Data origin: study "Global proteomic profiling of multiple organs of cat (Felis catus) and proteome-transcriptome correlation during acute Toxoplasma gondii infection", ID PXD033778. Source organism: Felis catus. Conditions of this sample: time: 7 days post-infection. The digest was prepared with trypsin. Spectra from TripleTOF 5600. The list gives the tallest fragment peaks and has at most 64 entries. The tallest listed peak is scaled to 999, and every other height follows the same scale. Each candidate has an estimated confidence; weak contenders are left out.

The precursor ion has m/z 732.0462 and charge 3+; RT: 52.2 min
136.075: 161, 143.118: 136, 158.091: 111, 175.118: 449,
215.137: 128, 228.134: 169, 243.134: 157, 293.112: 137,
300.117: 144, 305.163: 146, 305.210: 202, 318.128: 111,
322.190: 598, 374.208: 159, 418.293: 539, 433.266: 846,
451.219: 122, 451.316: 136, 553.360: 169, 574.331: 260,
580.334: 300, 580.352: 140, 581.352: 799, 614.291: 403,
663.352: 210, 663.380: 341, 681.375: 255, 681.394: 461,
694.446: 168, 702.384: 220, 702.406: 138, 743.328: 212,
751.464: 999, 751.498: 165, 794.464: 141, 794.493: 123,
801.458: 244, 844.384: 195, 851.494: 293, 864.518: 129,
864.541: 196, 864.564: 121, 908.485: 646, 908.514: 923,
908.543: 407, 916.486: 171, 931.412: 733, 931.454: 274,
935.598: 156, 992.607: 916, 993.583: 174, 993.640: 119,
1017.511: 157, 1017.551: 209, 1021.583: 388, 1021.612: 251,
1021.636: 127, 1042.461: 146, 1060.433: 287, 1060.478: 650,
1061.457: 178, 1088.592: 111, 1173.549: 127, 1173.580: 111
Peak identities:
  175.12 y1+
  322.19 y2+
  614.29 y4+
  743.33 y5+
  844.38 y6+
  931.41 y7+
  1060.48 y8+
  1173.55 y9+
  433.27 b1+
  580.33 b2+
  681.39 b3+
  794.46 b4+
  851.49 b5+
  908.51 b6+
  1021.61 b7+
  158.09 y1-NH3+
  305.16 y2-NH3+
  1042.46 y8-H2O+
  663.38 b3-H2O+
  215.14 internal TI
  228.13 internal IGG
  243.13 internal LE
  293.11 internal EY
  300.12 internal EST-H2O
  318.13 internal EST
  136.08 imm. Y
  305.21 whole tag
Best candidate: (itraq8)-QFTIGGLLESTEYEFR, very strong, 99%
Modified residues: an iTRAQ 8-plex tag on the N-terminus; Monoisotopic mass: 2193.1261 Da; Mass error: -4.2 ppm; Bonds covered: 14 of 15; Source protein: Titin (TTN, A0ABI8A553); Location: 32632-32647; Taxon: Felis catus; Measured neutral mass: 2193.117 Da